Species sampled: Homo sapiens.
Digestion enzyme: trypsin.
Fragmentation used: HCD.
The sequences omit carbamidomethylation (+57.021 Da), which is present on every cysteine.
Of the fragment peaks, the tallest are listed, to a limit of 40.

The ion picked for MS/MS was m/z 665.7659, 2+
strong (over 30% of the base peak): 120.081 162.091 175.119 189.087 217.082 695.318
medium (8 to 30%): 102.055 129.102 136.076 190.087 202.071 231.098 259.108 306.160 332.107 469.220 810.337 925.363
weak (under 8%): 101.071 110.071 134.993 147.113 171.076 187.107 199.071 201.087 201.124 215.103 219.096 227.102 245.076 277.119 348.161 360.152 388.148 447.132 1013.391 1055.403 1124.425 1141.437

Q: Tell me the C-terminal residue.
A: Arginine, written R.

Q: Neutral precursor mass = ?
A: 1329.517 Da, from (m/z − 1.00728) × 2.

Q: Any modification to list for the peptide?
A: Yes, namely acetylation on the N-terminus.

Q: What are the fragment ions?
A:
y1	175.119
y2	306.160
y3	469.220
y5	695.318
y5++	348.161
y6	810.337
y7	925.363
y9	1141.437
b1	190.087
b2	277.119
y9-NH3	1124.425
b2-H2O	259.108
b3-H2O	388.148
a1	162.091
internal SE-CO	189.087
internal SE-H2O	199.071
internal SE	217.082
internal PE	227.102
internal ED	245.076
internal SED	332.107
internal SEDD	447.132
imm(E)	102.055
imm(F)	120.081
imm(Y)	136.076

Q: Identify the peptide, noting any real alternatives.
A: (ac)-FSEDDPEYMR - 99%

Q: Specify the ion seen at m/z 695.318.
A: m/z 695.318 is identified as y5, representing the last 5 residues (PEYMR), charge 1+.

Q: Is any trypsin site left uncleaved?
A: None were missed.

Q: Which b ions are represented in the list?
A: b1 and b2.

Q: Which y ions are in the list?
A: y1, y2, y3, y5, y6, y7 and y9.